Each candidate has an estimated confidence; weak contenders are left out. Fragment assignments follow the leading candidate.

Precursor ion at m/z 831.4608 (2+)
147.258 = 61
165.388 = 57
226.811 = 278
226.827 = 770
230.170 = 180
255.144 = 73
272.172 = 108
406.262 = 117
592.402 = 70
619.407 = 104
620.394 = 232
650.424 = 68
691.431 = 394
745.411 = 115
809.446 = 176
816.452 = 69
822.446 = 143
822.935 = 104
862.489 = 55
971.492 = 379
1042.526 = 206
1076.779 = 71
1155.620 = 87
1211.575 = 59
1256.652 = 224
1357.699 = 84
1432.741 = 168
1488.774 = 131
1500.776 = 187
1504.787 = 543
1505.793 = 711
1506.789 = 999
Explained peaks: 272.172 y2 +PR, 971.492 y9, 1042.526 y10 +A, 1155.620 y11 +L, 1256.652 y12 +T, 406.262 b1 +(tmtpro)-T, 620.394 b3 +TL, 691.431 b4 +A, 255.144 y2-NH3, 592.402 a3
Best candidate: (tmtpro)-TTLAPNTQTASPR (high, 90%)
Molecular formula: C64[13C]7H121N19[15N]2O24 | Calculated monoisotopic mass: 1660.9069 Da | Mass error: +0.1 ppm | Bonds covered: 5 of 12 | Measured neutral mass: 1660.907 Da | Stretches of unproven order: P5-S11, P12-R13

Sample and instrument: Peptides were produced with trypsin as the protease. Run on Orbitrap Fusion Lumos.